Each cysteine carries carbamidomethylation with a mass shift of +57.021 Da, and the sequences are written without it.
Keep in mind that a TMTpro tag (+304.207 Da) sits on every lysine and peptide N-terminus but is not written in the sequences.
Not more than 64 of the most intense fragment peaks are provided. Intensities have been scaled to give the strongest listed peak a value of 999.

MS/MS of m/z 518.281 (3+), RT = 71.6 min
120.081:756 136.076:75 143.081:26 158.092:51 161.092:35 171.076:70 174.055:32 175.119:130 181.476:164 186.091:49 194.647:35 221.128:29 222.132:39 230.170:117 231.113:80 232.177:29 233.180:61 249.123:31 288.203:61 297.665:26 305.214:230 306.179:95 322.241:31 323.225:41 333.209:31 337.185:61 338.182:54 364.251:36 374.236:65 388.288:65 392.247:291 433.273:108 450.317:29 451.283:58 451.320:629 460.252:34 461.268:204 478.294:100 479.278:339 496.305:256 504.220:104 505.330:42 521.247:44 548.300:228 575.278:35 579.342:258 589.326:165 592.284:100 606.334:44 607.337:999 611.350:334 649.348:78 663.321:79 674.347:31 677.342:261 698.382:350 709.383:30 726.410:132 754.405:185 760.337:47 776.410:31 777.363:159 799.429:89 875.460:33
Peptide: SSQFTSCK
Estimated probability: 99%
Modifications: only the fixed ones
Share of listed intensity explained: 62%
Backbone bonds with an ion: 7 of 7
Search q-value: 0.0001
Precursor neutral mass: 1551.821 Da
Order not shown by the fragments: none
Marked peaks: 451.320 is y1, 611.350 is y2, 306.179 is y2^2+, 698.382 is y3, 799.429 is y4, 392.247 is b1, 479.278 is b2, 607.337 is b3, 754.405 is b4, 297.665 is y2-17^2+, 461.268 is b2-18, 589.326 is b3-18, 364.251 is a1, 451.283 is a2, 579.342 is a3, 726.410 is a4, 221.128 is FT-28 internal, 231.113 is FT-18 internal, 249.123 is FT internal, 120.081 is imm(F), 305.214 is tag ion

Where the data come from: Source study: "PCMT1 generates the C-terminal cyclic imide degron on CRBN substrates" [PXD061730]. Species listed for the study: Homo sapiens and Mus musculus. The sample: run type: fraction series; material: hippocampus; tmt channels: wild type and Crbn knockout mice (4 each); fraction: 14. Digest: trypsin. The fragmentation method was HCD, and the measurements were made on Orbitrap Eclipse.